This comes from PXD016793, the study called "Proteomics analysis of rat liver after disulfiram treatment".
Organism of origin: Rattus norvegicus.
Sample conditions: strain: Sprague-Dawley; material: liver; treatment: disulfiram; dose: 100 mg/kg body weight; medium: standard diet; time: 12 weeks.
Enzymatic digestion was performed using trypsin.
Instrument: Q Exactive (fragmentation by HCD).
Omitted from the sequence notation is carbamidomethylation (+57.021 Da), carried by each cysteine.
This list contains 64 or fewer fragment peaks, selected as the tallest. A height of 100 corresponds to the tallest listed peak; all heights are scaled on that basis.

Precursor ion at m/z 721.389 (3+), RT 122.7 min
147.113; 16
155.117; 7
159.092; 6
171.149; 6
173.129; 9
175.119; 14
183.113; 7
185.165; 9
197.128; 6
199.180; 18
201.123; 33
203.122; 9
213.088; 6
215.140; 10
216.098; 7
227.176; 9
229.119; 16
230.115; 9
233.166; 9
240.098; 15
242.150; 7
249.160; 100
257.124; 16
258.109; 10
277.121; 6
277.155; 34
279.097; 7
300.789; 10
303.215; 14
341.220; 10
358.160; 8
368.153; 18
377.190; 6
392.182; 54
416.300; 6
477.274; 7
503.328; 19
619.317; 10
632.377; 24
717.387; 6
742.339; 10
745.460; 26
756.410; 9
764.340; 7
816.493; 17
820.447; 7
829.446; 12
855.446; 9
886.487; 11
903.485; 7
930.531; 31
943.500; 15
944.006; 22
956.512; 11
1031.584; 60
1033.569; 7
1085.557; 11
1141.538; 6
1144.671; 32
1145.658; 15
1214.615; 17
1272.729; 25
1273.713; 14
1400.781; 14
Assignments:
y1 147.11
y2 303.22
y3 416.30
y4 503.33
y5 632.38
y6 745.46
y7 816.49
y8 930.53
y9 1031.58
y10 1144.67
y11 1272.73
y12 1400.78
y14++ 829.45
y16++ 943.50
b2 277.16
b3 392.18
y13-NH3++ 756.41
y14-H2O++ 820.45
b10-H2O 1214.62
a2 249.16
SI-CO internal 173.13
SI-H2O internal 183.11
IT-H2O internal 197.13
SI internal 201.12
IT internal 215.14
TN internal 216.10
DI internal 229.12
EQ-CO internal 230.12
EQ-H2O internal 240.10
QI internal 242.15
QQ internal 257.12
EQ internal 258.11
YD internal 279.10
DIE internal 358.16
y16++ 13C 944.01
Ranked matches:
1) LYDIEQQQITNALESIRK, probability 99%
Modifications: none; Bonds covered: 15 of 17; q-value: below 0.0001; Protein match: Lambda-crystallin homolog (Cryl1, Q811X6); Measured neutral mass: 2161.145 Da; Order taken from the database: L1-Y2, E5-Q6